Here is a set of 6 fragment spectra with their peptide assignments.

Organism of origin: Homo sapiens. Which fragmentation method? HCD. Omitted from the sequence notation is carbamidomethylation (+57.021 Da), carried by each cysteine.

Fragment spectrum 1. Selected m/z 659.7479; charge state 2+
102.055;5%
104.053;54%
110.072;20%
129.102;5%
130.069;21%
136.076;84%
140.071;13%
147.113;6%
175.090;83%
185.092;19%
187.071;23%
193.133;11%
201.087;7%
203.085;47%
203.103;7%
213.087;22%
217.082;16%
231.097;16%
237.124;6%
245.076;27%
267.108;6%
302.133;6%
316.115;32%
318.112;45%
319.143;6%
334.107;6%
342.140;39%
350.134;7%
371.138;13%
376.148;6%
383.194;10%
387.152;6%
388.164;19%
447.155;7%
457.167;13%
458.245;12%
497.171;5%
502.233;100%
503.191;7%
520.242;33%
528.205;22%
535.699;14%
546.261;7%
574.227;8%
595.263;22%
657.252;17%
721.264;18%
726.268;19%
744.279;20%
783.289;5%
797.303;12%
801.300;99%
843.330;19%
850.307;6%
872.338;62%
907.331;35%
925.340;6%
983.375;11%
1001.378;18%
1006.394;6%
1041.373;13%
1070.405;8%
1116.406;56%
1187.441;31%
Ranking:
- MADEAGSEADHEG (secure, 99%)
Protein's organism: Homo sapiens
Residues the ladder does not order: H11-G13
Labelled peaks: y3 = 342.140, y4 = 457.167, y5 = 528.205, y6 = 657.252, y7 = 744.279, y8 = 801.300, y9 = 872.338, y10 = 1001.378, y11 = 1116.406, y12 = 1187.441, b2 = 203.085, b3 = 318.112, b4 = 447.155, y2-H2O = 187.071, y7-H2O = 726.268, y8-H2O = 783.289, y10-H2O = 983.375, a2 = 175.090, internal EA = 201.087, internal SE = 217.082, internal DE = 245.076, internal HE = 267.108, internal ADE = 316.115, internal ADEA = 387.152, immonium E = 102.055, immonium M = 104.053, immonium H = 110.072

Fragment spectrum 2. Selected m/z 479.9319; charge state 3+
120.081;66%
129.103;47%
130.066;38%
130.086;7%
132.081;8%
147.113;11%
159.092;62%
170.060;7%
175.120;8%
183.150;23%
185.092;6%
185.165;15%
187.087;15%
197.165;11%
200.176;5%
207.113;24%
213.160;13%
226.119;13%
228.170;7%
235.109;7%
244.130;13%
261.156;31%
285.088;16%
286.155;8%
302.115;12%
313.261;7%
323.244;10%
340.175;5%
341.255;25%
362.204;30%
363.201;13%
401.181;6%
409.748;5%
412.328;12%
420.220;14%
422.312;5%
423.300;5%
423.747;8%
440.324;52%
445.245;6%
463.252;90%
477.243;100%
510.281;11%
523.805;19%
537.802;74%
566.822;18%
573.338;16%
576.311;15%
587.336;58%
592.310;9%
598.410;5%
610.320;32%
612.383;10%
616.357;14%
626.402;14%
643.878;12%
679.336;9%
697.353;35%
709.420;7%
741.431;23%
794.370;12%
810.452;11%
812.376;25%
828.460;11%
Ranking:
- KVIVWDSFTTNK (secure, 99%)
Protein's organism: Homo sapiens
Residues the ladder does not order: K1-V2
Labelled peaks: y1 = 147.113, y2 = 261.156, y3 = 362.204, y4 = 463.252, y5 = 610.320, y6 = 697.353, y7 = 812.376, b2 = 228.170, b3 = 341.255, b4 = 440.324, b5 = 626.402, b6 = 741.431, b7 = 828.460, y1-H2O = 129.103, y1-NH3 = 130.086, y2-NH3 = 244.130, y4-H2O = 445.245, y5-H2O = 592.310, y6-H2O = 679.336, y6-H2O^2 = 340.175, y7-H2O = 794.370, b3-H2O = 323.244, b4-H2O = 422.312, b4-NH3 = 423.300, b7-H2O = 810.452, a2 = 200.176, a3 = 313.261, a4 = 412.328, a5 = 598.410, internal VI-CO = 185.165, internal SF-CO = 207.113, internal VI = 213.160, internal SF = 235.109, internal VW = 286.155, internal WD = 302.115, internal VWD = 401.181, immonium F = 120.081, immonium W = 159.092

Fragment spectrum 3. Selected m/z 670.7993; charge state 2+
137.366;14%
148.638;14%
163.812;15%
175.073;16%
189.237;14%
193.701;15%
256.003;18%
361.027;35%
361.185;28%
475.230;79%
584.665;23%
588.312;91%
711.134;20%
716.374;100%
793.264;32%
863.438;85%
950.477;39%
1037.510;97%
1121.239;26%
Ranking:
- N(deam)GMSSFQLNGER (secure, 99%)
Protein's organism: Homo sapiens
Residues the ladder does not order: N1-M3, G10-R12
Labelled peaks: y3 = 361.185, y4 = 475.230, y5 = 588.312, y6 = 716.374, y7 = 863.438, y8 = 950.477, y9 = 1037.510, internal SS = 175.073

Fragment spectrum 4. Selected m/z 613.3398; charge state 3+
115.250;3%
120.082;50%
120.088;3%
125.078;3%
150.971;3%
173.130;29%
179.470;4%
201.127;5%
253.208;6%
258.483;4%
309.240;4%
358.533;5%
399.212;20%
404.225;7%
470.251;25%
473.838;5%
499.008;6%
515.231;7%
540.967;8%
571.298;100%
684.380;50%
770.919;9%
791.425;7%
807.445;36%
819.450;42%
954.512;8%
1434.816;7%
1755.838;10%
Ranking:
- SLPPITLGNNFLTASHR (probable, 90%)
Protein's organism: Homo sapiens
Residues the ladder does not order: S1-L2, P4-F11, S15-R17
Labelled peaks: y3 = 399.212, y4 = 470.251, y5 = 571.298, y6 = 684.380, y14^2 = 770.919, y15^2 = 819.450, b2 = 201.127, a2 = 173.130, immonium F = 120.082

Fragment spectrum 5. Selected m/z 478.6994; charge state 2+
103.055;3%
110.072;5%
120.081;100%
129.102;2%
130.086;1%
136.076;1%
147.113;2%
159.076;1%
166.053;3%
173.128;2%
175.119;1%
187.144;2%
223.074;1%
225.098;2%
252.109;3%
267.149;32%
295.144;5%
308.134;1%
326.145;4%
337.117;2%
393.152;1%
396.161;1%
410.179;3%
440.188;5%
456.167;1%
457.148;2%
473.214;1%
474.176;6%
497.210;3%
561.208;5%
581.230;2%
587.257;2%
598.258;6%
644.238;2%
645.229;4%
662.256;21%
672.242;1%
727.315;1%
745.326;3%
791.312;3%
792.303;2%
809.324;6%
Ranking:
- FFTSHNGM(ox) (secure, 99%)
Protein's organism: Homo sapiens
Residues the ladder does not order: none
Labelled peaks: y1 = 166.053, y2 = 223.074, y3 = 337.117, y4 = 474.176, y5 = 561.208, y6 = 662.256, y7 = 809.324, b2 = 295.144, y2-CH4SO = 159.076, y4-CH4SO = 410.179, y4-H2O = 456.167, y4-NH3 = 457.148, y5-CH4SO = 497.210, y6-CH4SO = 598.258, y6-NH3 = 645.229, y7-CH4SO = 745.326, y7-H2O = 791.312, y7-NH3 = 792.303, y7-H2O^2 = 396.161, a2 = 267.149, internal SH = 225.098, internal HN = 252.109, internal TSH-H2O = 308.134, internal TSH = 326.145, internal TSHN = 440.188, internal FTSH = 473.214, immonium H = 110.072, immonium F = 120.081

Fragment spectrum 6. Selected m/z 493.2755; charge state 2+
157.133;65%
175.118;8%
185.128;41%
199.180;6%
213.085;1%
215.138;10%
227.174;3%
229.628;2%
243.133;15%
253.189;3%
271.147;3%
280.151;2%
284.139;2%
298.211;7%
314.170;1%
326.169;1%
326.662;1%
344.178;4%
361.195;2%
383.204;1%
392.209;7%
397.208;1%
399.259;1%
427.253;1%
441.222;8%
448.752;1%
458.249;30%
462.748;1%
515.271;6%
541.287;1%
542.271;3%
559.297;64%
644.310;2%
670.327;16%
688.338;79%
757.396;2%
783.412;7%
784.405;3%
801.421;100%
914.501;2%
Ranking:
- ALLETPWR (secure, 99%)
Protein's organism: Homo sapiens
Residues the ladder does not order: none
Labelled peaks: y1 = 175.118, y2 = 361.195, y3 = 458.249, y4 = 559.297, y4^2 = 280.151, y5 = 688.338, y6 = 801.421, y7 = 914.501, b2 = 185.128, b3 = 298.211, b4 = 427.253, y3-NH3 = 441.222, y4-H2O = 541.287, y4-NH3 = 542.271, y4-H2O^2 = 271.147, y5-H2O = 670.327, y6-H2O = 783.412, y6-H2O^2 = 392.209, y7-H2O^2 = 448.752, a2 = 157.133, a4 = 399.259, internal LL-CO = 199.180, internal LE-CO = 215.138, internal LL = 227.174, internal LE = 243.133, internal PW = 284.139, internal LET-H2O = 326.169, internal LET = 344.178